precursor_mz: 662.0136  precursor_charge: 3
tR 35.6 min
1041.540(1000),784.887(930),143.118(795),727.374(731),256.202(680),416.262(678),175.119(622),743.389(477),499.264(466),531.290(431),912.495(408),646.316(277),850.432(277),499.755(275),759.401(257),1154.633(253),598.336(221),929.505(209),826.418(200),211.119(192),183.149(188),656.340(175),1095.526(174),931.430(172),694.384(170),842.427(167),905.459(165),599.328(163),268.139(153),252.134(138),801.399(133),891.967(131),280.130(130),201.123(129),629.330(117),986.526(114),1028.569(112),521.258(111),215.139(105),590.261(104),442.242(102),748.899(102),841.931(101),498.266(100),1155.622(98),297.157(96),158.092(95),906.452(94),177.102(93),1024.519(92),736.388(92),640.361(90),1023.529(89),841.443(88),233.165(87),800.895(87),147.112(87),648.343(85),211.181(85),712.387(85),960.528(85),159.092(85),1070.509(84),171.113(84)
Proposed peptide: [Carbamidomethyl]-ARVDVERDNLLDDLQR - more likely than not
Matched peaks: {"158.092": "y1-NH3", "175.119": "y1", "268.139": "b2-NH3", "416.262": "y3", "442.242": "b7++", "499.264": "b4", "499.755": "b8++", "531.290": "y4", "598.336": "b5", "629.330": "y10++", "646.316": "y5", "656.340": "precursor-NH3+++", "727.374": "b6", "743.389": "y12++", "759.401": "y6", "784.887": "b13++", "800.895": "y13++", "801.399": "y13++ 13C", "841.931": "y14-NH3++", "842.427": "y14-NH3++ 13C", "850.432": "y14++", "905.459": "b15++", "986.526": "y8", "1095.526": "b9-NH3"}

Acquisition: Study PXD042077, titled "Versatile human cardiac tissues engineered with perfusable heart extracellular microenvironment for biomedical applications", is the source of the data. Sample organism: Sus scrofa domesticus. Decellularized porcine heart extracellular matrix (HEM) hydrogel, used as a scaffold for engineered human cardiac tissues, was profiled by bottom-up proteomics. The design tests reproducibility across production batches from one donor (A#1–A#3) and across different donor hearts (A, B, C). Sample details: material: decellularized heart extracellular matrix hydrogel. Enzymatic digestion was performed using trypsin. The instrument in this experiment was Q Exactive HF; ions were fragmented by HCD.